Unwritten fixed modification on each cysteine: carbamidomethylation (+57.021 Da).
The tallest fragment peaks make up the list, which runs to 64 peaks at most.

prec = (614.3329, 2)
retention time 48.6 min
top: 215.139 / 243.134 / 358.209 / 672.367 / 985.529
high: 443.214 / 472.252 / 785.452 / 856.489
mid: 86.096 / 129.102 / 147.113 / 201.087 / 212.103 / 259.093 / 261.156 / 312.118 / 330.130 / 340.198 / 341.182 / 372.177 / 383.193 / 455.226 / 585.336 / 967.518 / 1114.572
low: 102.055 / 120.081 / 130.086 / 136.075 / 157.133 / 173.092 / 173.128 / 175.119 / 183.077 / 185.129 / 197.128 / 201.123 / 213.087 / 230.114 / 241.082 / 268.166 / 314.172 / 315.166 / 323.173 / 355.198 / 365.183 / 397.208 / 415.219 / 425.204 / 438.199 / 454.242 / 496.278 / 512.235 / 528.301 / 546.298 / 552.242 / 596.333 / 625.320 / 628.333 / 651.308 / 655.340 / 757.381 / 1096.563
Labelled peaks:
m/z 86.096: Imm-L/I
m/z 102.055: Imm-E
m/z 129.102: y1-H2O
m/z 130.086: y1-NH3
m/z 147.113: y1
m/z 157.133: internal AI-CO
m/z 173.092: internal EA-CO
m/z 173.128: internal IS-CO
m/z 183.077: internal EA-H2O
m/z 185.129: internal AI
m/z 201.087: internal EA
m/z 201.123: internal IS
m/z 212.103: internal NP
m/z 215.139: a2
m/z 241.082: internal EE-H2O
m/z 243.134: b2
m/z 259.093: internal EE
m/z 261.156: y2
m/z 312.118: internal EEA-H2O
m/z 314.172: internal EAI
m/z 315.166: internal SLN
m/z 330.130: internal EEA
m/z 340.198: y3-H2O
m/z 341.182: y3-NH3
m/z 358.209: y3
m/z 372.177: b3
m/z 415.219: a4
m/z 425.204: b4-H2O
m/z 443.214: b4
m/z 454.242: y4-H2O
m/z 455.226: y4-NH3
m/z 472.252: y4
m/z 585.336: y5
m/z 625.320: b6-H2O
m/z 655.340: y6-NH3
m/z 672.367: y6
m/z 785.452: y7
m/z 856.489: y8
m/z 967.518: b9
m/z 985.529: y9
m/z 1096.563: y10-H2O
m/z 1114.572: y10
Peptide: LEEAISLNPNK
Est. probability: 99%
Theoretical neutral mass: 1226.6507 Da | Precursor mass error: +0.5 ppm | Intensity explained: 91% | Bonds covered: 10 of 10 | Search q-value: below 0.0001 | Precursor neutral mass: 1226.651 Da | Order not fixed by the main ion series: none

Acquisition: Species: Lathyrus oleraceus. Experimental condition: material: chloroplast membrane fraction; extract: sucrose gradient membrane fraction, in-gel tryptic digest. Protease used: trypsin. Note that the instrument was Orbitrap Eclipse.